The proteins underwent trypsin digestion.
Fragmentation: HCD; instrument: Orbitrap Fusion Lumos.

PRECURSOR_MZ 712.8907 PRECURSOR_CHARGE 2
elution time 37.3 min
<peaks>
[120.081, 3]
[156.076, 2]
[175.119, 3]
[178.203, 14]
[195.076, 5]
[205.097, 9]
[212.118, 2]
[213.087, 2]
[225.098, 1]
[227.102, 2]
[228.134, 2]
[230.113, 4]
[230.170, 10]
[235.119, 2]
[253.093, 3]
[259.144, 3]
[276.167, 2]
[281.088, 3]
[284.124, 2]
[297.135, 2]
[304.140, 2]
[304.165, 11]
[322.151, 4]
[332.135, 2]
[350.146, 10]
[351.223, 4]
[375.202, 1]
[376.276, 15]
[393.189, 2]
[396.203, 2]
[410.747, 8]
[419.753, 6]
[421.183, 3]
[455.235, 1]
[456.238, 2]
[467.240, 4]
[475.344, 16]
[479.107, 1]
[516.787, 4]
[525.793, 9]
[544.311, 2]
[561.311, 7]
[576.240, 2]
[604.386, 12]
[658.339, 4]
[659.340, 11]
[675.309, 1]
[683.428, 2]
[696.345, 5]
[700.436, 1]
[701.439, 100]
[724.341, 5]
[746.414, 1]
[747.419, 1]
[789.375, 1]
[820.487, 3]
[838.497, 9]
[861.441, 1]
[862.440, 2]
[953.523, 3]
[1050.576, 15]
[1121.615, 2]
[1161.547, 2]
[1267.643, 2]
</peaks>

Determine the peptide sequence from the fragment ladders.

The neutral mass calculated from the precursor m/z 712.8907 and charge 2+ is 1423.767 Da.

Beginning at water plus a proton (19.018), read the y ions from the C-terminus:
y1 376.276: +357.258 = K(+229.16)
y2 475.344: +99.068 = V
y3 604.386: +129.042 = E
y4 701.439: +97.053 = P
y5 838.497: +137.058 = H
y6 953.523: +115.026 = D
y7 1050.576: +97.053 = P
y8 1121.615: +71.039 = A
Remainder from the last y ion to MH+: 303.16 = a gap (could be F + R, in either order)

The b series is read from the N-terminus and starts from a proton (1.007):
b2 205.097: +204.090 = a gap (could be F + G, in either order)
b3 304.165: +99.068 = V
b4 375.202: +71.037 = A
b(n) 724.341: +349.139 = a gap (could be W + Y, in either order)

These singly charged ions give only part of the sequence: [204.090 Da]VAPDHPEVK(tmt).

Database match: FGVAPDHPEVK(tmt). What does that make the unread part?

204.090 = FG (calculated 204.090)
Peptide mass: 1423.766 Da (calculated).

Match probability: 99%
Assignments:
y4 701.439
y2 475.344
y1 376.276
y7 1050.576
y3 604.386
b3 304.165
int(PDH) 350.146
whole tag 230.170
b2 205.097
y7^2+ 525.793
y5 838.497
y5-18^2+ 410.747
y8^2+ 561.311
y5^2+ 419.753
b7 724.341
a7 696.345
y7-18^2+ 516.787
y5-18 820.487
int(DH) 253.093
y6 953.523
int(APDH) 421.183
Imm-F 120.081
int(PDHPE) 576.240
int(PD) 213.087
int(GVA) 228.134
int(HP) 235.119
int(APD) 284.124
y8 1121.615
a3 276.167
int(PE) 227.102
y4-18 683.428
int(PDHPEV) 675.309
int(DH-28) 225.098
b4 375.202